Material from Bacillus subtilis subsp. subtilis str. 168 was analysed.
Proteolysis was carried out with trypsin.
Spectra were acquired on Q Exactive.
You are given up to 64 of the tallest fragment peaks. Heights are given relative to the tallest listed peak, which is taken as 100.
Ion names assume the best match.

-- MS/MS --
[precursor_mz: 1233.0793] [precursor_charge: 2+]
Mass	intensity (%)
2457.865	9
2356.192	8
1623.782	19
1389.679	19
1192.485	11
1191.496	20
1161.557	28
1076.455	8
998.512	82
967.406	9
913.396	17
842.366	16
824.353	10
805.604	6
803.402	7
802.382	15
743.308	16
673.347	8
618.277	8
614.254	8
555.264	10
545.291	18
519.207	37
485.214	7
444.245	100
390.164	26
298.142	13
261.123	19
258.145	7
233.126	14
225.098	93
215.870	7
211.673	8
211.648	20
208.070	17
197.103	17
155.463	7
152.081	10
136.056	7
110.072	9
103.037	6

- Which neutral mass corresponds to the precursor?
  2464.144 Da [(m/z − 1.00728) × 2].

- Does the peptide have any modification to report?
  None.

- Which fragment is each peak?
  444.25 y4, 545.29 y5, 673.35 y6, 802.38 y7, 998.51 y9, 1161.56 y10, 1389.68 y12, 1623.78 y14, 225.10 b2, 485.21 b4, 614.25 b5, 743.31 b6, 842.37 b7, 913.40 b8, 1076.46 b9, 1191.50 b10, 258.15 y2-H2O, 803.40 y14-H2O++, 824.35 b7-H2O, 197.10 a2, 233.13 PY-CO internal, 261.12 PY internal, 390.16 PYE internal, 519.21 PYEE internal, 618.28 PYEEV internal, 110.07 H immonium

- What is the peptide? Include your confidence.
  SHPYEEVAYDIYPVEQTPAEK
Est. probability: 99%

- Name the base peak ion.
  What appears at m/z 444.245 is y4, namely the last 4 residues (PAEK), charge 1+.

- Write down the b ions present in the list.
  b2, b4, b5, b6, b7, b8, b9 and b10.

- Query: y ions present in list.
  y4, y5, y6, y7, y9, y10, y12 and y14.

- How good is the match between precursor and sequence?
  m/z calculated: 1233.0790. Resulting error: +0.2 ppm.